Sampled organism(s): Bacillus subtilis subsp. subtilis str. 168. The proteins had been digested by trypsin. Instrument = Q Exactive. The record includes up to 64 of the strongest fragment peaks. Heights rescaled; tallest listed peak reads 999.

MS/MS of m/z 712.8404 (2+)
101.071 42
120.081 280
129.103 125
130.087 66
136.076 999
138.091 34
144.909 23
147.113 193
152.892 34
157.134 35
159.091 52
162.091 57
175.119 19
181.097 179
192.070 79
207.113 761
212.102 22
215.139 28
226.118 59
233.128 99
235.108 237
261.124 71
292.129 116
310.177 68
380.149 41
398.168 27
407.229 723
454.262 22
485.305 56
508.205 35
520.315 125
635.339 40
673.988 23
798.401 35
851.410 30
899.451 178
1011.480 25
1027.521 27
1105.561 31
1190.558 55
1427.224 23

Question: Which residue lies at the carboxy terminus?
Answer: It is lysine (K).

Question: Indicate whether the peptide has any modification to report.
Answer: No reportable modification.

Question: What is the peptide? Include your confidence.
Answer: SFYQTYDIPYK [confident, 99%]

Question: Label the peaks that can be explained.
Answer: 147.11: y(1), 310.18: y(2), 407.23: y(3), 520.32: y(4), 635.34: y(5), 798.40: y(6), 899.45: y(7), 1027.52: y(8), 1190.56: y(9), 235.11: b(2), 398.17: b(3), 129.10: y(1)-H2O, 130.09: y(1)-NH3, 207.11: a(2), 233.13: int. PY-CO, 261.12: int. PY, 292.13: int. YQ, 508.21: int. QTYD, 101.07: imm Q, 120.08: imm F, 136.08: imm Y